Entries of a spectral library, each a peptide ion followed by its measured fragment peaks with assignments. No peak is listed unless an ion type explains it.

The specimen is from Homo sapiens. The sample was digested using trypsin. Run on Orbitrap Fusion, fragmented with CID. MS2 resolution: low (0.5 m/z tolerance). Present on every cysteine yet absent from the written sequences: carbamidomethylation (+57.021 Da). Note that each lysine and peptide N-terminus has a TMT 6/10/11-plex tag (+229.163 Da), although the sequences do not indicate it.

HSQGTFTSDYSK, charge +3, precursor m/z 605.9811
367.31 23 b1
376.37 241 y1
377.35 30 y1 isotope
435.33 128 b6-H2O++
444.43 138 b6++
463.36 487 y2
464.41 69 y2 isotope
485.95 309 b7-H2O++
494.97 197 b7++
538.55 131 b8++
582.62 129 b3
586.82 202 b9-H2O++
596.10 999 b9++
626.44 345 y3
627.55 43 y3 isotope
639.33 30 b4
677.50 577 b10++
711.90 118 b11-H2O++
721.27 129 b11++
741.24 195 y4
828.29 179 y5
829.42 47 y5 isotope
929.50 81 y6
Chance of being right: 99%